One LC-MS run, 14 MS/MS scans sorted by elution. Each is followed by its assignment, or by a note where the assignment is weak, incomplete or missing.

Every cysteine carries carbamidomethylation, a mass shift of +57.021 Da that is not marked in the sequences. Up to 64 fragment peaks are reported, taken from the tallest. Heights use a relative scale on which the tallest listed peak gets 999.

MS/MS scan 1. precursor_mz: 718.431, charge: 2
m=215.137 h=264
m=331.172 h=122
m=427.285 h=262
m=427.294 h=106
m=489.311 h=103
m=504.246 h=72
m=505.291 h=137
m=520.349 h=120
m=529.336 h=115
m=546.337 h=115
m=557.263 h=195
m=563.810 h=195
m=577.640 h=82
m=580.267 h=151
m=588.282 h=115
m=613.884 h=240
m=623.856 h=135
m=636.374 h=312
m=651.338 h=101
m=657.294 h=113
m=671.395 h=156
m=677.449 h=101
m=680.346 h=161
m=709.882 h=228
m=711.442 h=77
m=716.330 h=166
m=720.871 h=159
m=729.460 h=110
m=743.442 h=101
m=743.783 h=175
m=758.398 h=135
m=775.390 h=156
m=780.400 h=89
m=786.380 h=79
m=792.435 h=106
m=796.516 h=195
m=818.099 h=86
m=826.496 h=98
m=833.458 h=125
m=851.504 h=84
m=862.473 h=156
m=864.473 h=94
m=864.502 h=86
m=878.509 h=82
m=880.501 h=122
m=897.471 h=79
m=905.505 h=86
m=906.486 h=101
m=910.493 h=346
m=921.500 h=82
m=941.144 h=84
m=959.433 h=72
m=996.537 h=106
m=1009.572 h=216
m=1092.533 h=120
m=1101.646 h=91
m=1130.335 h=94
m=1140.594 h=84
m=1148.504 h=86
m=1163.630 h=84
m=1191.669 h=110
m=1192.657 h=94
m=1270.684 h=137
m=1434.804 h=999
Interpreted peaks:
- b2, 215.137
- b4, 427.294
- y9 2+, 505.291
- b12-H2O 2+, 636.374
- y8, 910.493
- y9, 1009.572
Best hit: TIVIVDDHVLIAK (0.40)

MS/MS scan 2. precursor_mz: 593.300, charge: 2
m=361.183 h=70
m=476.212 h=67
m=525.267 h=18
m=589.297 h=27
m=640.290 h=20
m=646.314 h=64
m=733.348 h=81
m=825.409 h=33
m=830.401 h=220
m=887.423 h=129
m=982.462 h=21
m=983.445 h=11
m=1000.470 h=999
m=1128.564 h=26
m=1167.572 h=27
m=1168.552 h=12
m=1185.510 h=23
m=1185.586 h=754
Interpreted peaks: nothing assigned
Best hit: not identified

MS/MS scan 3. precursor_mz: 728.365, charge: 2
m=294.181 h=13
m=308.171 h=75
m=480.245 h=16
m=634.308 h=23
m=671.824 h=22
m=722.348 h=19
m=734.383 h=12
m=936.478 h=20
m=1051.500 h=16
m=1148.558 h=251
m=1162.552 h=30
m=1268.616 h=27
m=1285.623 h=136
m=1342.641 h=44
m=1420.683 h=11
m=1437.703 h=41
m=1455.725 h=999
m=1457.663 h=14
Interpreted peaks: nothing assigned
Best hit: no confident match

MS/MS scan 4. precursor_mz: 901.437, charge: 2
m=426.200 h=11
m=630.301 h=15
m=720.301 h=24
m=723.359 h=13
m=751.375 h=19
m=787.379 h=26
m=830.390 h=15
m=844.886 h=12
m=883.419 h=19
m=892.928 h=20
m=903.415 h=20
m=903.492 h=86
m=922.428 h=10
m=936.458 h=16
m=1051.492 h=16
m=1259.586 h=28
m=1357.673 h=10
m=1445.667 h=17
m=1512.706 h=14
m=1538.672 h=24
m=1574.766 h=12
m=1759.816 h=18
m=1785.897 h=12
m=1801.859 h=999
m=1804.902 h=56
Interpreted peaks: nothing assigned
Best hit: unidentified

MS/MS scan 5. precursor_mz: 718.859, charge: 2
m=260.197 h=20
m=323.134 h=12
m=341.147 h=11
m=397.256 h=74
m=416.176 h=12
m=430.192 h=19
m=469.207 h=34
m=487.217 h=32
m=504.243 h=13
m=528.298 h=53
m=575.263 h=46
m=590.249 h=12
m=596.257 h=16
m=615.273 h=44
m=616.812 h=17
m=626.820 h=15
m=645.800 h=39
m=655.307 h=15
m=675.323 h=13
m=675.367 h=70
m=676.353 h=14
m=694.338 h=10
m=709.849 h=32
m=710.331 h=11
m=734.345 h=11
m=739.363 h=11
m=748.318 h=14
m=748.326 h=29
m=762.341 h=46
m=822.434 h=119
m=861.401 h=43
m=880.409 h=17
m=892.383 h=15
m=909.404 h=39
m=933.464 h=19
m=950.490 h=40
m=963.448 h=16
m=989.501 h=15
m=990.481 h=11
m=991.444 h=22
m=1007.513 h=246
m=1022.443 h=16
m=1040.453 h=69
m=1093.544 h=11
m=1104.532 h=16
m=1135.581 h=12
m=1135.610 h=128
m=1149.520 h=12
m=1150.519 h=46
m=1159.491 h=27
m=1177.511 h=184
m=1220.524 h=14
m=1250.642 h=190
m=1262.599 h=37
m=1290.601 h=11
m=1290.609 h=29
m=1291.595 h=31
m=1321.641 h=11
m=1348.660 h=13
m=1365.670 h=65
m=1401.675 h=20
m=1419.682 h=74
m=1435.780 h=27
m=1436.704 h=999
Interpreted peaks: nothing assigned
Best hit: unassigned

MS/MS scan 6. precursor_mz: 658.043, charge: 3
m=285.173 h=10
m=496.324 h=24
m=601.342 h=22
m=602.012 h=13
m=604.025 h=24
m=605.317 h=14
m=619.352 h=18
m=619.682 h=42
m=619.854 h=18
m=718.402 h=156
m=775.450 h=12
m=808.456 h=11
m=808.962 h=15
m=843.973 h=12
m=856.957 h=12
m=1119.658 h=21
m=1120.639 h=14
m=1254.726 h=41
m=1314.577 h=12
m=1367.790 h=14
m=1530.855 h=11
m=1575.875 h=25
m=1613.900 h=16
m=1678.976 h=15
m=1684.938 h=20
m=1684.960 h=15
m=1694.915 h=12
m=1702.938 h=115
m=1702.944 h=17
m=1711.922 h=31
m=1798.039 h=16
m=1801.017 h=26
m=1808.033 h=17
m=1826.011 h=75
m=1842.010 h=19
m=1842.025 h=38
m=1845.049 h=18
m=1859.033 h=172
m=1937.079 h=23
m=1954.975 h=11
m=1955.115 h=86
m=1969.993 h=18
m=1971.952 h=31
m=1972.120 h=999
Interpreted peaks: nothing assigned
Best hit: none found

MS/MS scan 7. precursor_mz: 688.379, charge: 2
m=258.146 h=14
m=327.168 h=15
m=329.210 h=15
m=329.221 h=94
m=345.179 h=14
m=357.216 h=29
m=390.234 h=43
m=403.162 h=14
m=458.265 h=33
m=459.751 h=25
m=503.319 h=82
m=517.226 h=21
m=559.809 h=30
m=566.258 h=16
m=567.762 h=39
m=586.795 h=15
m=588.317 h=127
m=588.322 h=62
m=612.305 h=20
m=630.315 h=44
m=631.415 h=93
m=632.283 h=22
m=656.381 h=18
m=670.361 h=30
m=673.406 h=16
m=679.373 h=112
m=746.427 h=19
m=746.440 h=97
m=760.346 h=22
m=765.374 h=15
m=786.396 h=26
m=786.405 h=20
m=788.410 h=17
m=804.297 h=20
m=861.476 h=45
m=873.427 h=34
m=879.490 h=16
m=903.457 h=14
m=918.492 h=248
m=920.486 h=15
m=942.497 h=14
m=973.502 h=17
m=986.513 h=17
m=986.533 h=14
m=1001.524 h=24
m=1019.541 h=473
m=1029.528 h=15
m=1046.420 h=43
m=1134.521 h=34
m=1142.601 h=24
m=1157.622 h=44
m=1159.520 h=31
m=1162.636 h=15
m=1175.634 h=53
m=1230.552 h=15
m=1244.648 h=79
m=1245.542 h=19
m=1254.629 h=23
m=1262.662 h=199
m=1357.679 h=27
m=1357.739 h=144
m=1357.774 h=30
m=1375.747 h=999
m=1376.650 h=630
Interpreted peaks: nothing assigned
Best hit: no peptide assigned

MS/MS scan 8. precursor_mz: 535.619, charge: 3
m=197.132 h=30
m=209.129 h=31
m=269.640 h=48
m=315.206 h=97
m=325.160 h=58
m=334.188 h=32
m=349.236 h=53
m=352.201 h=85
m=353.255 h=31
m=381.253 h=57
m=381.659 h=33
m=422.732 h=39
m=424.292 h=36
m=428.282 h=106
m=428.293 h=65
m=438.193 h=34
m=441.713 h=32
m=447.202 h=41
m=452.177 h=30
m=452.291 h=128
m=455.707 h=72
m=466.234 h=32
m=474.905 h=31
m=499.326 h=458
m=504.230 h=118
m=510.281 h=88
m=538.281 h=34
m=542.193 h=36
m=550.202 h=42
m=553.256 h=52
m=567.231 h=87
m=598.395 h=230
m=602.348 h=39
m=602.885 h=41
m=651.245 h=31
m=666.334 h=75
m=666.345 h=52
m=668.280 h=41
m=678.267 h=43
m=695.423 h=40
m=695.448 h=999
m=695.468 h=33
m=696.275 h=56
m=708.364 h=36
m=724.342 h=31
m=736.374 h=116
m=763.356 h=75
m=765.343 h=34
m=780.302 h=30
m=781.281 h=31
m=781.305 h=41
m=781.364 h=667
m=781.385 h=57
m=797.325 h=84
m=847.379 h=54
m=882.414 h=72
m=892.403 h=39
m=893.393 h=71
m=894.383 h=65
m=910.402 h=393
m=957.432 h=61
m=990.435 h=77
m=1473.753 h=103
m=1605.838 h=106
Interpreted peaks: nothing assigned
Best hit: none found

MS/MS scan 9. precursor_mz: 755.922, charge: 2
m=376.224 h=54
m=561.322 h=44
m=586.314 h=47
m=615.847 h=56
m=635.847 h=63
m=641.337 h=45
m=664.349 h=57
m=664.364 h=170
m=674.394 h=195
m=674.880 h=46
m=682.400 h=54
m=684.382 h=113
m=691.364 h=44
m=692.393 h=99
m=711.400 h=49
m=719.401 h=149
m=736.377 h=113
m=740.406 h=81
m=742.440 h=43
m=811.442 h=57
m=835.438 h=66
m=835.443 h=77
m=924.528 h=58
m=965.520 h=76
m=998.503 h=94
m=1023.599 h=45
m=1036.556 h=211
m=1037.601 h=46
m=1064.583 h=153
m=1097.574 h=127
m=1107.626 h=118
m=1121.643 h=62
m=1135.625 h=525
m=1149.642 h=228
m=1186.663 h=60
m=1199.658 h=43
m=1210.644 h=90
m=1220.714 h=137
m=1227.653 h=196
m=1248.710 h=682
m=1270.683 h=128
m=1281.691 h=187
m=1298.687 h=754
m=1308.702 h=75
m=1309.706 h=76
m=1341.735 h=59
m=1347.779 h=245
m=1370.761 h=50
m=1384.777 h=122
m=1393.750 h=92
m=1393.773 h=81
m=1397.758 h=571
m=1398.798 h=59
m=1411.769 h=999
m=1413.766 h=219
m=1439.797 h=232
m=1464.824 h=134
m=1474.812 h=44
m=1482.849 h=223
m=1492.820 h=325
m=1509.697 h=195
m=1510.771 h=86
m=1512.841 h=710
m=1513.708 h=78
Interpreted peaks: nothing assigned
Best hit: unassigned

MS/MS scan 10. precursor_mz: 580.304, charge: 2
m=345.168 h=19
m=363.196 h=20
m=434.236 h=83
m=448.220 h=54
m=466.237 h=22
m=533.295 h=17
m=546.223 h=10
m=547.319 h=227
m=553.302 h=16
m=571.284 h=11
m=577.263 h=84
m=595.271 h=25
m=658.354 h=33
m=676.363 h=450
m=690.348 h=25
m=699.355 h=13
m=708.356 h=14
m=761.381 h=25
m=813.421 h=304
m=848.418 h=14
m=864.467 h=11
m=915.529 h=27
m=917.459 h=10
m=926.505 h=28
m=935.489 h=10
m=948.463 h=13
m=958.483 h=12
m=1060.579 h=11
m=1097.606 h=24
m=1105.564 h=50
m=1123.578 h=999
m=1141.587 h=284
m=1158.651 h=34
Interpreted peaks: nothing assigned
Best hit: unknown

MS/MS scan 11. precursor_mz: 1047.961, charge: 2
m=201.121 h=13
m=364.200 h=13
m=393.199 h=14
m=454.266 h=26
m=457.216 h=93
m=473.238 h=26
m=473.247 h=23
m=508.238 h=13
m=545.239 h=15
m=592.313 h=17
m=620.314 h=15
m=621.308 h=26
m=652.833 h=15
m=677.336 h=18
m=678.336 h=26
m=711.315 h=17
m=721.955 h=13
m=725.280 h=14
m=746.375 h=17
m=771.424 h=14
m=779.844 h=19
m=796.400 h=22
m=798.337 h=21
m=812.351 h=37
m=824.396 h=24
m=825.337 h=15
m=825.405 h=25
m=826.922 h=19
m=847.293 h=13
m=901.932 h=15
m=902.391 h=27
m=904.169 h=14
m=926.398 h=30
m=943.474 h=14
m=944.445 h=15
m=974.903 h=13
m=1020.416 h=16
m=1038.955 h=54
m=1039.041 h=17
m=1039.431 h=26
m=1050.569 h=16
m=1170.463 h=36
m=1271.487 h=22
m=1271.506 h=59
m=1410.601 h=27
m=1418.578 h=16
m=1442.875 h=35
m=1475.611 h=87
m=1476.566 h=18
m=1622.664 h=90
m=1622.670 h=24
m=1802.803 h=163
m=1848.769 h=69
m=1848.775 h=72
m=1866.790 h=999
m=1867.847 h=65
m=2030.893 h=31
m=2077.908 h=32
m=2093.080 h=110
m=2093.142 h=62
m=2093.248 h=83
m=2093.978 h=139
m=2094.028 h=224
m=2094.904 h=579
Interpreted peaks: nothing assigned
Best hit: no reliable match

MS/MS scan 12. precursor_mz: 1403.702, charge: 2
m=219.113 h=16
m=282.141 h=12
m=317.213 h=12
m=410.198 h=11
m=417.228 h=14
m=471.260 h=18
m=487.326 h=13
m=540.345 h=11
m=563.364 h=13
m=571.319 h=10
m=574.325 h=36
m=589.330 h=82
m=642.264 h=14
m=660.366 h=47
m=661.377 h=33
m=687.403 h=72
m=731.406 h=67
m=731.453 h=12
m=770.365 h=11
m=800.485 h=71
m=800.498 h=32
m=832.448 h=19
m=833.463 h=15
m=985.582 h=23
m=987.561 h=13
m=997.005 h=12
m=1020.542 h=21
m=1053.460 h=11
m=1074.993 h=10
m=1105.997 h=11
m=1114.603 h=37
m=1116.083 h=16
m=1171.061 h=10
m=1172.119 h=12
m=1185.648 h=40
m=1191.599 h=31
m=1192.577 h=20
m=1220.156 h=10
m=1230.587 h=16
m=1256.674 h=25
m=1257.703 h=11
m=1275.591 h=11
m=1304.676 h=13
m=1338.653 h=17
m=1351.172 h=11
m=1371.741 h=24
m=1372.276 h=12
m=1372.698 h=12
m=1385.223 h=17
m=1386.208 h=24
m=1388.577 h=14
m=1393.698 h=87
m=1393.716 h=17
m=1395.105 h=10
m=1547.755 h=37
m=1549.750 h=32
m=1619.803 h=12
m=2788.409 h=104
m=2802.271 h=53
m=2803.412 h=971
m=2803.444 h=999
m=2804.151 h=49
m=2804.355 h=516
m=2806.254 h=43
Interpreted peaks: nothing assigned
Best hit: none found
A peptide near this m/z would explain some peaks: FAEILLINAEAANELGNSTTAATNLNK (2+), giving b2 219.113, b5 574.325, y5 589.330, y6 660.366, b6 687.403, y7 731.406, y8 832.448, b11 1185.648, y12 1191.599, y13 1304.676

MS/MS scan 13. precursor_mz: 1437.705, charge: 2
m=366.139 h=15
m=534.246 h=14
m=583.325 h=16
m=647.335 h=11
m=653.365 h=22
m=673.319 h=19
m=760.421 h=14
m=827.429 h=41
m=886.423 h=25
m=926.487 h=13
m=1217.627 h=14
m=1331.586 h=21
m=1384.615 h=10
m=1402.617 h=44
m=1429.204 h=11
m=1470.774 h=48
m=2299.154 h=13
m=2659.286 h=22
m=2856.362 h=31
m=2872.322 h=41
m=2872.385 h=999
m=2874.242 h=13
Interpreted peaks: nothing assigned
Best hit: none found

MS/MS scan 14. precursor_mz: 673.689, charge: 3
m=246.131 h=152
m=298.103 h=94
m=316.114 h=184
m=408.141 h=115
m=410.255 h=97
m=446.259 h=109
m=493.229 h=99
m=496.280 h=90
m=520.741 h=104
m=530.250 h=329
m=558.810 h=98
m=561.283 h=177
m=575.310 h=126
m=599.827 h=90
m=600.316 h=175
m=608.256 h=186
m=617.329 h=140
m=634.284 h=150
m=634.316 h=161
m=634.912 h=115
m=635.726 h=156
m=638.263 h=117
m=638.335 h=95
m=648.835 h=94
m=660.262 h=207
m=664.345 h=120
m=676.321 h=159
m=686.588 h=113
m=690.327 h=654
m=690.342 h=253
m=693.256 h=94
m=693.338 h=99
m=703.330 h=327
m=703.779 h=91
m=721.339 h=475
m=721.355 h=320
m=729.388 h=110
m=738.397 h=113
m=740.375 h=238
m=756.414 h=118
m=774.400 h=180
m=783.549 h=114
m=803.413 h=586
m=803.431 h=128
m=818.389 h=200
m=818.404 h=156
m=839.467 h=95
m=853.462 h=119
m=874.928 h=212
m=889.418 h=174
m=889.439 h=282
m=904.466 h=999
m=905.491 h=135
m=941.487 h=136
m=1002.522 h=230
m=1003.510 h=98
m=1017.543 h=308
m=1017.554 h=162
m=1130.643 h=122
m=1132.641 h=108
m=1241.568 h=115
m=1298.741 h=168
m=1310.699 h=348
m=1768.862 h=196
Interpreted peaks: nothing assigned
Best hit: none found

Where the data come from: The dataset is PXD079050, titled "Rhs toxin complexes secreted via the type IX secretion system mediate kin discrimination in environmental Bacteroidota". Biological source: Chryseobacterium nematophagum. Recorded for this sample: material: culture supernatant (secreted proteins); time: overnight culture; extract: TCA precipitation. Peptides were generated by digestion with trypsin. Spectrometer: timsTOF HT.